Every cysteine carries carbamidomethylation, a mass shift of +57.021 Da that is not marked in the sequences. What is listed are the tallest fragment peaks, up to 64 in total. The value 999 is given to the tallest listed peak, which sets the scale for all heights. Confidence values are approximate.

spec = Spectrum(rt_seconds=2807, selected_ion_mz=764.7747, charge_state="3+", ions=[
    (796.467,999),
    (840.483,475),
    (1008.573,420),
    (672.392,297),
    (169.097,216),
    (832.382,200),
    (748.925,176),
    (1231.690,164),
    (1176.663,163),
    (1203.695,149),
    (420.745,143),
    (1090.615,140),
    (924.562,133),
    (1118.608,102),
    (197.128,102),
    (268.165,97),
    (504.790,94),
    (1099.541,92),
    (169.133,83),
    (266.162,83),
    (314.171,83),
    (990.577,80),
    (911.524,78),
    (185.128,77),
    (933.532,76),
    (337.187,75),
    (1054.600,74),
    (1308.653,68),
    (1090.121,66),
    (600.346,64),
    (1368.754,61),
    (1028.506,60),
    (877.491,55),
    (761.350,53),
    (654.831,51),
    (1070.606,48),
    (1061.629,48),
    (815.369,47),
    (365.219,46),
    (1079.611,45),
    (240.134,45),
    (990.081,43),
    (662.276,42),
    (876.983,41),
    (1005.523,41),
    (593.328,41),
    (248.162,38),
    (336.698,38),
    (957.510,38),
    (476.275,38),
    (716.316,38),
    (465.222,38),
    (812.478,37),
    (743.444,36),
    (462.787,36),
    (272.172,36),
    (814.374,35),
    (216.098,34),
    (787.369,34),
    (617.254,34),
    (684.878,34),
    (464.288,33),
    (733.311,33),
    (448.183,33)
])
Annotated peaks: [(272.172, "y2+"), (600.346, "y5+"), (796.467, "y7+"), (924.562, "y8+"), (462.787, "y8++"), (1061.629, "y9+"), (876.983, "y15++"), (933.532, "y16++"), (990.081, "y17++"), (1054.600, "y18++"), (1090.121, "y19++"), (185.128, "b2+"), (314.171, "b3+"), (1005.523, "b9+"), (1118.608, "b10+"), (1231.690, "b11+"), (1368.754, "b12+"), (684.878, "b12++"), (748.925, "b13++"), (1090.615, "a10+"), (1203.695, "a11+"), (877.491, "y15++ 13C"), (990.577, "y17++ 13C")]
Proposed peptides:
- IAELLENVTLIHKPVSLQPR, carrying a sodium ion in place of a proton (+21.982 Da) at an undetermined site	0.90
Protein: Ubiquitin carboxyl-terminal hydrolase 10 (USP10, Q14694); Protein positions: 396-415

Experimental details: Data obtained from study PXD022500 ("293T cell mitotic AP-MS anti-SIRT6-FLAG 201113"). Sample source (organism): Homo sapiens. Experimental condition: strain: HEK293T; material: cells; treatment: paclitaxel (mitotic arrest); time: mitosis; medium: DMEM with 10% fetal bovine serum; extract: anti-FLAG immunoprecipitation, in-gel digest. The proteins underwent trypsin digestion. The instrument was Q Exactive HF, and the fragmentation method was HCD.